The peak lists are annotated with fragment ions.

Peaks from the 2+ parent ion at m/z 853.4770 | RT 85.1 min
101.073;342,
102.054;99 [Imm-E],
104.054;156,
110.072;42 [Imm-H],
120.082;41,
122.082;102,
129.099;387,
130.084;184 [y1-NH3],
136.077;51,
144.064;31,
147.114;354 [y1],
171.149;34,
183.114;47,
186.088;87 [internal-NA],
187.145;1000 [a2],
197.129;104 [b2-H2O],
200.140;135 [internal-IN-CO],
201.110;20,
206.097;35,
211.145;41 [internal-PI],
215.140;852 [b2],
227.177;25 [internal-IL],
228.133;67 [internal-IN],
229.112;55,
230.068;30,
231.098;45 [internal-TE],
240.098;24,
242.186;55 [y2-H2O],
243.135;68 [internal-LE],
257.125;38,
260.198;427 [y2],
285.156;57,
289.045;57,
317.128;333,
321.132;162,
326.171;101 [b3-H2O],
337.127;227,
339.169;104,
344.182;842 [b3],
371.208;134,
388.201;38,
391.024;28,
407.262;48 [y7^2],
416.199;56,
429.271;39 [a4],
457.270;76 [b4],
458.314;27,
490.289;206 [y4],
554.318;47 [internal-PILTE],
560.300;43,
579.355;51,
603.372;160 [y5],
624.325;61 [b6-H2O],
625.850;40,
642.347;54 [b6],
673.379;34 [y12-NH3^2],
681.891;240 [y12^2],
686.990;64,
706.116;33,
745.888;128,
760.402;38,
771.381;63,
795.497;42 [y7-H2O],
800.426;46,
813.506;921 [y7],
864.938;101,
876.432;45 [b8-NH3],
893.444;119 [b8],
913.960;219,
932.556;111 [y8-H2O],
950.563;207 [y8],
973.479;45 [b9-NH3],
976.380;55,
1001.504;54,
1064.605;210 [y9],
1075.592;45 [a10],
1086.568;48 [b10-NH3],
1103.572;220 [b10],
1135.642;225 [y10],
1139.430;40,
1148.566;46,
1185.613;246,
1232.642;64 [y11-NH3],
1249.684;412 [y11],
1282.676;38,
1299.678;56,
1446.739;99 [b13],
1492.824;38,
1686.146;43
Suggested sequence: TLEINANHPILTELK
Match probability: 99%
PTMs: none; Calculated monoisotopic mass: 1704.9410 Da; Cleavages seen: 11 of 14; Measured neutral mass: 1704.939 Da; Order taken from the database: T1-L2, P9-I10, T12-E13

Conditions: Derived from Paramecium tetraurelia. Recorded for this sample: material: whole-cell extract; time: beginning of sexual cycle (meiosis); medium: WGP medium, then starved; extract: anti-FLAG immunoprecipitate. Peptides were produced with trypsin as the protease. MS used: Q Exactive.